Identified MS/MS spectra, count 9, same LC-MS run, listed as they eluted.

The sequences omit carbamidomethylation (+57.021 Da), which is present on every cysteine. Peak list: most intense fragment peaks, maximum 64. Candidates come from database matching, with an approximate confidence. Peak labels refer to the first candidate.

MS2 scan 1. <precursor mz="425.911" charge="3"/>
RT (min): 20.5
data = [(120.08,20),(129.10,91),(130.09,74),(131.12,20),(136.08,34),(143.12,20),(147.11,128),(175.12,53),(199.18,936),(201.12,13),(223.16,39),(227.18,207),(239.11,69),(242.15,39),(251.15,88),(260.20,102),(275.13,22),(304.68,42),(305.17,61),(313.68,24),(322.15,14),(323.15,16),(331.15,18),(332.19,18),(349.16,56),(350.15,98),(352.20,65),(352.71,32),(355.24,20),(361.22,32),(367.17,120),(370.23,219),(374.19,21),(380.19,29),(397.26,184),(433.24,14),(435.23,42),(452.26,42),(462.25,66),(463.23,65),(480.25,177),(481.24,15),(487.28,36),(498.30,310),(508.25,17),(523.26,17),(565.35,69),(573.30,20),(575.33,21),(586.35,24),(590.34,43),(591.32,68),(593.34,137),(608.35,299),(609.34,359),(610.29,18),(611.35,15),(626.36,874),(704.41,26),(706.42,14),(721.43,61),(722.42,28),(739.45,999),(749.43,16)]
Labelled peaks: 147.11 [y1 +K] | 332.19 [y4 +GAG] | 433.24 [y5 +T] | 275.13 [b2 +HH] | 374.19 [b3 +V] | 487.28 [b4 +L] | 586.35 [b5 +V] | 129.10 [y1-H2O] | 130.09 [y1-NH3] | 573.30 [y7-H2O]
Putative IDs: {"HHVLVVGTTGAGK": 0.90}

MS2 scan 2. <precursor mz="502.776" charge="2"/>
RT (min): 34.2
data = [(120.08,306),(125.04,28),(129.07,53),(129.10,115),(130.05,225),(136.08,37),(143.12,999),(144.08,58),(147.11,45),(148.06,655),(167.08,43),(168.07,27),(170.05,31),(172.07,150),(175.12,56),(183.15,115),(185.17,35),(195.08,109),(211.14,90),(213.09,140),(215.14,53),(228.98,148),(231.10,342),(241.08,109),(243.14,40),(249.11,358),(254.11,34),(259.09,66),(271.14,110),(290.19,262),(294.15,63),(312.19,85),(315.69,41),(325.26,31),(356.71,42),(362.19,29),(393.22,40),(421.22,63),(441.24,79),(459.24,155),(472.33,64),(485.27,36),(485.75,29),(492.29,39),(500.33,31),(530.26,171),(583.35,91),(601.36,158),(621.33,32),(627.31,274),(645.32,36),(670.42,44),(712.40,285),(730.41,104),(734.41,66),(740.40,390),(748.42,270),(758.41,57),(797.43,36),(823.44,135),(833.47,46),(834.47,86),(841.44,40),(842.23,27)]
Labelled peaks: 147.11 [y1 +K] | 294.15 [y2 +M[Oxidation]] | 393.22 [y3 +V] | 492.29 [y4 +V] | 621.33 [y5 +E] | 734.41 [y6 +L] | 172.07 [b2 +NG] | 271.14 [b3 +V] | 129.10 [y1-H2O] | 670.42 [y6-CH4SO] | 254.11 [b3-NH3] | 144.08 [a2]
Putative IDs: {"NGVLEVVM[Oxidation]K": 0.90}

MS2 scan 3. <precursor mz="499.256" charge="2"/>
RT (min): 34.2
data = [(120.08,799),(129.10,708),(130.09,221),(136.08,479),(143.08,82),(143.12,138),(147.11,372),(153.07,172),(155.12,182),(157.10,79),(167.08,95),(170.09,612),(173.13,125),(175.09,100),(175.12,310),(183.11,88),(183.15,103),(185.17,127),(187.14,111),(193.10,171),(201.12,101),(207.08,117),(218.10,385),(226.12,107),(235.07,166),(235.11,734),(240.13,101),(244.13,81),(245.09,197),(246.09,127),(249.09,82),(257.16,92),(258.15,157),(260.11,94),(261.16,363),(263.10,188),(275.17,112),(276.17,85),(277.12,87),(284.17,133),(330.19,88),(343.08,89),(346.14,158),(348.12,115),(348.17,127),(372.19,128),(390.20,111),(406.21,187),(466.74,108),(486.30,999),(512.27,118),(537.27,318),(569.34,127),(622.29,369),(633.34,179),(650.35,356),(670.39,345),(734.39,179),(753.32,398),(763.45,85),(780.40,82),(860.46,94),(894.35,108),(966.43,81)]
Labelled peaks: 147.11 [y1 +K] | 261.16 [y2 +N] | 390.20 [y3 +E] | 537.27 [y4 +F] | 650.35 [y5 +L] | 235.07 [b2 +M[Oxidation]S] | 129.10 [y1-H2O] | 130.09 [y1-NH3] | 244.13 [y2-NH3] | 372.19 [y3-H2O] | 207.08 [a2] | 120.08 [F immonium]
Putative IDs: {"M[Oxidation]SILFENK": 0.99}

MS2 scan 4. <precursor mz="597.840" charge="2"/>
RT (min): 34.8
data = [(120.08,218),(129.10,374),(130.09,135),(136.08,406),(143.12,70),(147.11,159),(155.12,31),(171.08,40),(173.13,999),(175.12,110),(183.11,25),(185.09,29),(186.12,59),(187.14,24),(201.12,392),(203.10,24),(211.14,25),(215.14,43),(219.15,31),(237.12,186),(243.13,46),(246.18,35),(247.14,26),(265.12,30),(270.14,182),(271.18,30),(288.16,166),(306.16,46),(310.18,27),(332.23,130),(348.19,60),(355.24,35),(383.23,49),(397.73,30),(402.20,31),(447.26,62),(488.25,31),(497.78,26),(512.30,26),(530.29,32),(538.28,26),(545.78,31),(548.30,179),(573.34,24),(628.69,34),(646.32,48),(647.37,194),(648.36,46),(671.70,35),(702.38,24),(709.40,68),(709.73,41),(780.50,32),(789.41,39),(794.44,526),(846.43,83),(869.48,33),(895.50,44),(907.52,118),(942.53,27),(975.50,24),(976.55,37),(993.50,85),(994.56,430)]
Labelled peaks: 147.11 [y1 +K] | 332.23 [y3 +GK] | 447.26 [y4 +D] | 794.44 [y7 +FVT] | 397.73 [y7 2+] | 907.52 [y8 +I] | 994.56 [y9 +S] | 497.78 [y9 2+] | 201.12 [b2 +SL] | 288.16 [b3 +S] | 548.30 [b5 +IF] | 647.37 [b6 +V] | 129.10 [y1-H2O] | 130.09 [y1-NH3] | 976.55 [y9-H2O] | 183.11 [b2-H2O] | 270.14 [b3-H2O] | 383.23 [b4-H2O] | 530.29 [b5-H2O] | 173.13 [a2] | 186.12 [internal-GK] | 219.15 [internal-FV-CO] | 247.14 [internal-FV] | 348.19 [internal-SIF] | 402.20 [internal-TDGK] | 120.08 [F immonium]
Putative IDs: {"SLSIFVTDGKK": 0.99}

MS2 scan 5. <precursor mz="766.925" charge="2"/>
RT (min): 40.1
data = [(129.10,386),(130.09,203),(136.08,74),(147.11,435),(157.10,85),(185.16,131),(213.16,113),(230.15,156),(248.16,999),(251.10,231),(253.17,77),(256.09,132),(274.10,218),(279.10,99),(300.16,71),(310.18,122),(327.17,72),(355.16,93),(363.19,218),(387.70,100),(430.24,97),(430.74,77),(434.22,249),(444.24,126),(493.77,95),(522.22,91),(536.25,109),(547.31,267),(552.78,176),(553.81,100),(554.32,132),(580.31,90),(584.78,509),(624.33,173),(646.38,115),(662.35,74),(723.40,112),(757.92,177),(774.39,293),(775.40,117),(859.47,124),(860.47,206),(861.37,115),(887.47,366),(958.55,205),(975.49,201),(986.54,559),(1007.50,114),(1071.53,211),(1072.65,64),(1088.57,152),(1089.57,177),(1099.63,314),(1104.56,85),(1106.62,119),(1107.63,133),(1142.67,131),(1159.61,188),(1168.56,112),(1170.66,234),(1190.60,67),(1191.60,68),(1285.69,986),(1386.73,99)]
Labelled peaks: 147.11 [y1 +K] | 248.16 [y2 +T] | 363.19 [y3 +D] | 434.22 [y4 +A] | 547.31 [y5 +L] | 646.38 [y6 +V] | 774.39 [b6] | 387.70 [b6 2+] | 887.47 [b7 +I] | 444.24 [b7 2+] | 986.54 [b8 +V] | 493.77 [b8 2+] | 1099.63 [b9 +L] | 1170.66 [b10 +A] | 1285.69 [b11 +D] | 1386.73 [b12 +T] | 129.10 [y1-H2O] | 130.09 [y1-NH3] | 230.15 [y2-H2O] | 253.17 [b2-NH3] | 958.55 [a8] | 1142.67 [a10] | 757.92 [prec-H2O 2+] | 185.16 [internal-IV-CO] | 213.16 [internal-IV] | 300.16 [internal-LAD]
Putative IDs: {"LREFNNIVLADTK": 0.99}

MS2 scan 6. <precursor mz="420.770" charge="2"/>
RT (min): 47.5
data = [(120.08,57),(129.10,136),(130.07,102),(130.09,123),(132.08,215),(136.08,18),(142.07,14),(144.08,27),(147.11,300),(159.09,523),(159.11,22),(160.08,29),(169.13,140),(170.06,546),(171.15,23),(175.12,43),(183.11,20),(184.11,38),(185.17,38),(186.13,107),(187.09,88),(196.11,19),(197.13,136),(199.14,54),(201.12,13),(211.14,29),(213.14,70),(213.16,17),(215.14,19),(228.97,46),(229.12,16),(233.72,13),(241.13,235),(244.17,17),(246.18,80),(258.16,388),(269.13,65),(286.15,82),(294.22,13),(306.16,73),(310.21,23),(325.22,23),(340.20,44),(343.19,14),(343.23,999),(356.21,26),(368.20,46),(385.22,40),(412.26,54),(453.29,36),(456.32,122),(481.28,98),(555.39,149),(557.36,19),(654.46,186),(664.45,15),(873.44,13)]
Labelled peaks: 147.11 [y1 +K] | 246.18 [y2 +V] | 343.23 [y3 +P] | 456.32 [y4 +I] | 555.39 [y5 +V] | 654.46 [y6 +V] | 286.15 [b2 +WV] | 385.22 [b3 +V] | 129.10 [y1-H2O] | 130.09 [y1-NH3] | 325.22 [y3-H2O] | 258.16 [a2] | 412.26 [prec-NH3 2+] | 169.13 [internal-PV-CO] | 171.15 [internal-VV-CO] | 185.17 [internal-VI-CO] | 197.13 [internal-PV] | 199.14 [internal-VV] | 211.14 [internal-IP] | 213.16 [internal-VI] | 310.21 [internal-VIP] | 159.09 [W immonium]
Putative IDs: {"WVVIPVK": 0.99}

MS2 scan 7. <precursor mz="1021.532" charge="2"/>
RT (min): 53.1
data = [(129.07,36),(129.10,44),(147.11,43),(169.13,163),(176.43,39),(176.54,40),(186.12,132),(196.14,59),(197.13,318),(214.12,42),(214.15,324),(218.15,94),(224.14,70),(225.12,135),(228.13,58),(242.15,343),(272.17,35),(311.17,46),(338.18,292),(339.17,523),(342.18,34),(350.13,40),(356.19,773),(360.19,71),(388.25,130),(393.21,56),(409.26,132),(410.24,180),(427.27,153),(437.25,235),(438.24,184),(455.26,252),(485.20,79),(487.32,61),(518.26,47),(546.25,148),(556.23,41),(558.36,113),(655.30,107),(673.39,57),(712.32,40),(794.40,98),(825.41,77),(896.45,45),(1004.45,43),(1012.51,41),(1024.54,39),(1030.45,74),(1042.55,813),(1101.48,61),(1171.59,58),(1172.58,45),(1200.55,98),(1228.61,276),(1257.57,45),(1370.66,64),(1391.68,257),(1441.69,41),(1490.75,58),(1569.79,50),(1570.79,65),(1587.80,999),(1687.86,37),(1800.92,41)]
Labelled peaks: 147.11 [y1 +K] | 218.15 [y2 +A] | 388.25 [y4 +GI] | 487.32 [y5 +V] | 558.36 [y6 +A] | 673.39 [y7 +D] | 1042.55 [y11] | 1171.59 [y12 +E] | 1228.61 [y13 +G] | 1391.68 [y14 +Y] | 1490.75 [y15 +V] | 1587.80 [y16 +P] | 794.40 [y16 2+] | 1800.92 [y18 +NV] | 242.15 [b2 +QI] | 356.19 [b3 +N] | 455.26 [b4 +V] | 129.10 [y1-H2O] | 1024.54 [y11-H2O] | 1569.79 [y16-H2O] | 224.14 [b2-H2O] | 225.12 [b2-NH3] | 338.18 [b3-H2O] | 339.17 [b3-NH3] | 437.25 [b4-H2O] | 438.24 [b4-NH3] | 214.15 [a2] | 427.27 [a4] | 169.13 [internal-VP-CO] | 186.12 [internal-NV-CO] | 197.13 [internal-VP] | 214.12 [internal-NV] | 228.13 [internal-IN] | 311.17 [internal-NVP] | 350.13 [internal-YGE] | 360.19 [internal-PVY] | 410.24 [internal-NVPV] | 485.20 [internal-PGSQD] | 546.25 [internal-PVYGE] | 556.23 [internal-PGSQDA] | 1570.79 [y16-H2O isotope]
Putative IDs: {"QINVPVYGEPGSQDAVGIAK": 0.99}

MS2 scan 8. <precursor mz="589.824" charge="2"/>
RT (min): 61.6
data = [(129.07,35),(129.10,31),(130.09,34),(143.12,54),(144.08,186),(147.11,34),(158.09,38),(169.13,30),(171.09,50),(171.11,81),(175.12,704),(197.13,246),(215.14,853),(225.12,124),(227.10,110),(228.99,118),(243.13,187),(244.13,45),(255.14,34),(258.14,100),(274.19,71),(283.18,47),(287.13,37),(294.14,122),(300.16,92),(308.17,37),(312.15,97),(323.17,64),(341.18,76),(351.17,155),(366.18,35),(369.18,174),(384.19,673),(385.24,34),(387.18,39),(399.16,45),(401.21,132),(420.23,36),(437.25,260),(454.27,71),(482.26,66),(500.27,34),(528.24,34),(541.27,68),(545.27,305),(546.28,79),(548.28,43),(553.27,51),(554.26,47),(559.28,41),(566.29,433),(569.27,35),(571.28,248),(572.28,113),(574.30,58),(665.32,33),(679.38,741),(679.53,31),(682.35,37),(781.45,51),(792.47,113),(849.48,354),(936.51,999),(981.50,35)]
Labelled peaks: 175.12 [y1 +R] | 274.19 [y2 +V] | 437.25 [y3 +Y] | 566.29 [y4 +E] | 679.38 [y5 +L] | 792.47 [y6 +L] | 849.48 [y7 +G] | 936.51 [y8 +S] | 243.13 [b2 +EL] | 387.18 [b4 +SG] | 500.27 [b5 +L] | 158.09 [y1-NH3] | 420.23 [y3-NH3] | 548.28 [y4-H2O] | 225.12 [b2-H2O] | 312.15 [b3-H2O] | 369.18 [b4-H2O] | 482.26 [b5-H2O] | 215.14 [a2] | 143.12 [internal-GL-CO] | 171.11 [internal-GL] | 258.14 [internal-LSG]
Putative IDs: {"ELSGLLEYVR": 0.99}

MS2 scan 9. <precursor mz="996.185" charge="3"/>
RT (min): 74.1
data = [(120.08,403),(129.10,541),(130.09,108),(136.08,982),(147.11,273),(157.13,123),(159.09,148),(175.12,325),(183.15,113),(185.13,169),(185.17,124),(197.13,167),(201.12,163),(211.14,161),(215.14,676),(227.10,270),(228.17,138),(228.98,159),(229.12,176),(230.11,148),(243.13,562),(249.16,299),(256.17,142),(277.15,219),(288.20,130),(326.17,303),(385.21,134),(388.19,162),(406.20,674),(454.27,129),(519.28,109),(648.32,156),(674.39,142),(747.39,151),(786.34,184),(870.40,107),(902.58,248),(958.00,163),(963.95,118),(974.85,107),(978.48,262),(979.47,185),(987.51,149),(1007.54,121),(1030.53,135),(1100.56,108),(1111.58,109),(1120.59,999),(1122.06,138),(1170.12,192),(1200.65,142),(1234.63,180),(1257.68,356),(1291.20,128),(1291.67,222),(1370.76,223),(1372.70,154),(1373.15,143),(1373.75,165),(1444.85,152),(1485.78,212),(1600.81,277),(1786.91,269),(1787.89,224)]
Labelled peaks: 175.12 [y1 +R] | 288.20 [y2 +L] | 674.39 [y5 +KEE] | 1257.68 [y11] | 1370.76 [y12 +I] | 1485.78 [y13 +D] | 1600.81 [y14 +D] | 958.00 [y16 2+ +KW] | 1007.54 [y17 2+ +V] | 1120.59 [y19 2+ +PE] | 1170.12 [y20 2+ +V] | 1234.63 [y21 2+ +E] | 1291.20 [y22 2+ +I] | 1372.70 [y23 2+ +Y] | 243.13 [b2 +EI] | 406.20 [b3 +Y] | 519.28 [b4 +I] | 648.32 [b5 +E] | 747.39 [b6 +V] | 1200.65 [b10] | 1786.91 [b15] | 1100.56 [b19 2+] | 1111.58 [y19-H2O 2+] | 388.19 [b3-H2O] | 215.14 [a2] | 197.13 [internal-VP] | 201.12 [internal-EV-CO] | 227.10 [internal-PE] | 228.17 [internal-VK] | 229.12 [internal-EV] | 249.16 [internal-IY-CO] | 277.15 [internal-IY] | 326.17 [internal-EVP] | 454.27 [internal-PEVK] | 136.08 [Y immonium] | 159.09 [W immonium]
Putative IDs: {"EIYIEVPEVKWDDIGGLNEIKEELR": 0.99}

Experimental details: Sample conditions: organism: Metallosphaera javensis; material: whole cells; treatment: none (host monoculture). The protease used was trypsin. Fragmentation by HCD; spectra measured on Orbitrap Exploris 480.